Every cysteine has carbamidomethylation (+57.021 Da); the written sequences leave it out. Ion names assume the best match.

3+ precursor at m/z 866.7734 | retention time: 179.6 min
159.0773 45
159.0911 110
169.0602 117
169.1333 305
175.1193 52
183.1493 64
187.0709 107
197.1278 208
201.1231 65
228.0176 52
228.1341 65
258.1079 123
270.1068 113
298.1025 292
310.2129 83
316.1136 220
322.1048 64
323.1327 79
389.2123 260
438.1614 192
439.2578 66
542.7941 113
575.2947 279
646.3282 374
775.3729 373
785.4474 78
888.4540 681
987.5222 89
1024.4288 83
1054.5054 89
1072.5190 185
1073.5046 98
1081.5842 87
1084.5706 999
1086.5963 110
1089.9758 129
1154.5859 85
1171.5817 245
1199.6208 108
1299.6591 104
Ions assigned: 389.2123 is y4+, 575.2947 is y5+, 646.3282 is y6+, 775.3729 is y7+, 888.4540 is y8+, 987.5222 is y9+, 1084.5706 is y10+, 542.7941 is y10++, 187.0709 is b2+, 316.1136 is b3+, 1072.5190 is b10+, 1171.5817 is b11+, 201.1231 is y2-NH3+, 169.0602 is b2-H2O+, 298.1025 is b3-H2O+, 1054.5054 is b10-H2O+, 159.0773 is a2+, 1299.6591 is parent++, 169.1333 is internal-PV-CO, 197.1278 is internal-PV, 228.1341 is internal-VQ, 258.1079 is internal-GEA, 310.2129 is internal-PVL, 439.2578 is internal-PVLE, 159.0911 is immonium W
Candidates:
- EGEASLEDKIVQTNPVLEAWGNAK [secure, 99%]
Formula: C113H180N30O40
Calculated mass: 2597.2973 Da
Explained intensity: 80%
Cleavages seen: 11 of 23
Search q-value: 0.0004
Measured neutral mass: 2597.298 Da
Order not shown by the fragments: E1-G2, A4-I10, Q12-N14, G21-K24

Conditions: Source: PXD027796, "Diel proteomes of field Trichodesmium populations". Peptides were produced with trypsin as the protease. Which instrument? Q Exactive HF.